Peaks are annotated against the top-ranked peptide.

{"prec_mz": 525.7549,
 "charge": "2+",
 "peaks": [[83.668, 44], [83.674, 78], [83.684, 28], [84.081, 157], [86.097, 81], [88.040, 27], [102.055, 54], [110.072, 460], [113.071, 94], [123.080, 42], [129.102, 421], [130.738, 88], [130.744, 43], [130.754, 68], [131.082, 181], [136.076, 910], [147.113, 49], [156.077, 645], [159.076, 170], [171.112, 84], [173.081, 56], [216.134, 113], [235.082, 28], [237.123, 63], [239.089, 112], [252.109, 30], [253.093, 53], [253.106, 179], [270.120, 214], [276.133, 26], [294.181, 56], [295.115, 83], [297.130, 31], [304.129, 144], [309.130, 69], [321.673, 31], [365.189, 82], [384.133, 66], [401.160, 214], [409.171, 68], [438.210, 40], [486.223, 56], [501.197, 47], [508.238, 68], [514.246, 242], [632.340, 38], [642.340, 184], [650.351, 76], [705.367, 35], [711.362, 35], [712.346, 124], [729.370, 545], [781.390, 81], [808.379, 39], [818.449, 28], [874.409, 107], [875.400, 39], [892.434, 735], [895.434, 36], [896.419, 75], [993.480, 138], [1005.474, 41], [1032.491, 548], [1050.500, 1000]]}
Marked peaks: Imm-K-NH3 (84.081) | Imm-L/I (86.097) | Imm-H (110.072) | a2+ (131.082) | Imm-Y (136.076) | y1+ (156.077) | b2+ (159.076) | internal SK (216.134) | y2-H2O+ (252.109) | y2-NH3+ (253.093) | y2+ (270.120) | b3-H2O+ (304.129) | y5++ (321.673) | y6++ (365.189) | y3-NH3+ (384.133) | y3+ (401.160) | b4+ (409.171) | y7-NH3++ (438.210) | y4+ (514.246) | b6-H2O+ (632.340) | y5+ (642.340) | b6+ (650.351) | y6-H2O+ (711.362) | y6-NH3+ (712.346) | y6+ (729.370) | b7+ (781.390) | y7-NH3+ (875.400) | y7+ (892.434) | b8+ (895.434) | y8+ (993.480) | precursor+ (1050.500)
Rank 1: GTYSKIMNH
Reliability: confident, 99%
Modified residues: none; Elemental formula: C45H71N13O14S; Theoretical neutral mass: 1049.4964 Da; Bonds covered: 8 of 8; Source protein: Rho-associated protein kinase 1 (ROCK1, Q13464); Protein's organism: Homo sapiens; Neutral mass: 1049.495 Da; Order not fixed by the main ion series: none

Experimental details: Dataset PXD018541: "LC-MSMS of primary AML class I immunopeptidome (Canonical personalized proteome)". Source organism: Homo sapiens. Conditions of this sample: material: leukemic blasts; clinical group: acute myeloid leukemia; extract: MHC class I peptides. No protease step here; the peptides were measured undigested. MS used: Q Exactive HF.